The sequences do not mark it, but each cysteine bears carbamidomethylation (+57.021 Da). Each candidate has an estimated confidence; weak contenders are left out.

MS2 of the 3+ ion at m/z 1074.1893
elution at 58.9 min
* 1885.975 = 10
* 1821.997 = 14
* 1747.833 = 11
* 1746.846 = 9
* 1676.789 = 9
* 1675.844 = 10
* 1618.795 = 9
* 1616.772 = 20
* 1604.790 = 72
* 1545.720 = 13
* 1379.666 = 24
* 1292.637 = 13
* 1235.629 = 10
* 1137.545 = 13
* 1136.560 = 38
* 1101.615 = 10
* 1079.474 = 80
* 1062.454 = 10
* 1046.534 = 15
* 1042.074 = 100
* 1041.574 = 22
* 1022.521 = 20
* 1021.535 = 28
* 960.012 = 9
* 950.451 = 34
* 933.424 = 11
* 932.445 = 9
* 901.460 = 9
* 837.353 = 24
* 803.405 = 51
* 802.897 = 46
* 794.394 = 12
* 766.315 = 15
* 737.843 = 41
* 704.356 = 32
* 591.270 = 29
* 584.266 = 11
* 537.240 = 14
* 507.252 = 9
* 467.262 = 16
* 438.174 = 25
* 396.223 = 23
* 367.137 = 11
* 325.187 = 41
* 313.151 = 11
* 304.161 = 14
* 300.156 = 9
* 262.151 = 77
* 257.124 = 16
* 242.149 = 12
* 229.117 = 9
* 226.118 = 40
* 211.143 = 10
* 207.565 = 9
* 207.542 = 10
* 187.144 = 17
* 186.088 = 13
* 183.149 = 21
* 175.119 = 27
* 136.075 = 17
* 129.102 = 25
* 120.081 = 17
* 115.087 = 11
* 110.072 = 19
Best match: DNHAVNDALEPINAAAPQSGVDAFVLSAEER
Match confidence: confident
Formula: C137H214N40O50
Calculated monoisotopic mass: 3219.5432 Da
Precursor error: +0.9 ppm
Intensity explained: 68%
Bond coverage: 19 of 30
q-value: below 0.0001
Residues the ladder does not order: D1-H3, N6-D7, P11-A14, P17-Q18, A23-V25, S27-E29
Peak assignments:
mz,ion
1079.474,b10+
1604.790,y15+
803.405,y15++ isotope
802.897,y15++
325.187,internal PIN
737.843,b14++
226.118,internal PQ
1136.560,y10+
950.451,b9+
704.356,y6+
591.270,y5+
1021.535,y9+
175.119,y1+
438.174,b4+
1379.666,y13+
837.353,b8+
396.223,internal PINA
183.149,internal PI-CO
1616.772,b16+
110.072,imm(H)
120.081,imm(F)
467.262,internal PINAA
257.124,internal NAA
766.315,b7+
304.161,y2+
537.240,b5+
1292.637,y12+
186.088,internal NA
1545.720,b15+
794.394,y15-NH3++
313.151,internal PQS
367.137,b3+
584.266,internal PQSGVD
933.424,b9-NH3+
1062.454,b10-NH3+
211.143,internal PI
1675.844,y16+
1235.629,y11+
300.156,internal DAL
1746.846,y17+

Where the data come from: Proteolytic enzyme: trypsin. The fragmentation method was HCD, and the measurements were made on Q Exactive.